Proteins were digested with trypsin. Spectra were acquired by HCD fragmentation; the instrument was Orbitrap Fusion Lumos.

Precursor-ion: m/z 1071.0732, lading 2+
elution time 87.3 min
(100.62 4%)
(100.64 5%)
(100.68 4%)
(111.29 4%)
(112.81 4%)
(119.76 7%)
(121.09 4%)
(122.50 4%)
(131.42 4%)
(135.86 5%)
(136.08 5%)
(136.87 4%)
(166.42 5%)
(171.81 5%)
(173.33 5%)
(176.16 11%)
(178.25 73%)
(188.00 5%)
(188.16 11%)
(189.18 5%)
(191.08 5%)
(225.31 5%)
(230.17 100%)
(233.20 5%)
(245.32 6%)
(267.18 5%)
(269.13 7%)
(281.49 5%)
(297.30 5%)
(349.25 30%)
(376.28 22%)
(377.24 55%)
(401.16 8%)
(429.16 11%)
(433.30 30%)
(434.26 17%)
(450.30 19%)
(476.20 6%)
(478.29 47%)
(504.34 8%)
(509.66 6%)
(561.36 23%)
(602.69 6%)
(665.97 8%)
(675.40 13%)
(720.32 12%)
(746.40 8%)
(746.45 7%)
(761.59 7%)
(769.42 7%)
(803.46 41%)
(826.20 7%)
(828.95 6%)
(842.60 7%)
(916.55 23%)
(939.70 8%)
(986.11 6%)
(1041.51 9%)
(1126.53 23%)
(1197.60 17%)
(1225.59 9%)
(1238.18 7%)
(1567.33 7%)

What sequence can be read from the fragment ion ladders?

Since the precursor at m/z 1071.0732 has charge 2+, its neutral mass is 2140.132 Da.

The y ions, taken from the C-terminus, build up from water plus a proton (19.018):
y1 376.28: +357.26 = K(+229.16)
y2 433.30: +57.02 = G
y3 504.34: +71.04 = A
y4 561.36: +57.02 = G
y5 675.40: +114.04 = N
y6 746.45: +71.05 = A
y7 803.46: +57.01 = G
y8 916.55: +113.09 = L/I
Going from the last y ion to the whole peptide (MH+): 1224.59 = a gap that this step does not resolve

b ladder (N-terminus first), start = proton (1.007):
b1 377.24: +376.23 = F with the terminal +229.16
b2 478.29: +101.05 = T
b(n) 1126.53: +648.24 = a gap that this step does not resolve
b(n) 1225.59: +99.06 = V

Partial sequence: (tmt)-FT[648.24]VLGANGAGK(tmt). L stands for leucine or isoleucine, which have the same mass.

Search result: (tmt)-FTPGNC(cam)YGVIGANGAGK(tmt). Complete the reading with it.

PGNC(cam)YG accounts for the 648.24 gap (calc. 648.233).
Total: 2140.114 Da calculated, 2140.132 Da from the precursor.

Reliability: 99%
Identified fragments: 136.08 is Y immonium; 230.17 is tag ion; 269.13 is int PGN; 349.25 is a(1); 376.28 is y(1); 377.24 is b(1); 429.16 is int PGNC(cam); 433.30 is y(2); 450.30 is a(2); 478.29 is b(2); 504.34 is y(3); 561.36 is y(4); 675.40 is y(5); 746.45 is y(6); 803.46 is y(7); 916.55 is y(8); 1126.53 is b(8); 1197.60 is a(9); 1225.59 is b(9)